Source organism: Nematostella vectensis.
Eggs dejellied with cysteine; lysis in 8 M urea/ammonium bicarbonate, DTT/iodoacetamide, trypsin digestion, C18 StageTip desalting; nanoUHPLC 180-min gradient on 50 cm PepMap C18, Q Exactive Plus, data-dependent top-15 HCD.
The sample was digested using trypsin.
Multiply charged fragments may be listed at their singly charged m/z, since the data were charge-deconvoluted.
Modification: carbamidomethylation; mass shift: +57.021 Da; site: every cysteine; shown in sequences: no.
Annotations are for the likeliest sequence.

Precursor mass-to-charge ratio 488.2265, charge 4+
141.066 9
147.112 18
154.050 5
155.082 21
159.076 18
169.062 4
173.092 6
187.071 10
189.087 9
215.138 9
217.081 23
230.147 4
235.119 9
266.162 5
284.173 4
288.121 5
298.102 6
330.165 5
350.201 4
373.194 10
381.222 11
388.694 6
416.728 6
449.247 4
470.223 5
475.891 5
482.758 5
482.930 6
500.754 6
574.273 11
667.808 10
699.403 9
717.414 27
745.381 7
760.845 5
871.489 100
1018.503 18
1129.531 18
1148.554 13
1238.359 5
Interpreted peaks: [(147.112, "y1"), (284.173, "y2"), (381.222, "y3"), (1018.503, "y9"), (574.273, "y10++"), (217.081, "b2"), (330.165, "b3"), (266.162, "y2-H2O"), (500.754, "y9-H2O++"), (1129.531, "y10-H2O"), (470.223, "b5-H2O"), (189.087, "a2")]
Peptide matches:
1. SEITGEGEEGEGEHKPHK 90%
Formula: C80H124N24O33 | Theoretical neutral mass: 1948.8763 Da | Error: +0.3 ppm | Intensity explained: 29% | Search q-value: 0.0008 | Protein's organism: Nematostella vectensis | Neutral mass: 1948.877 Da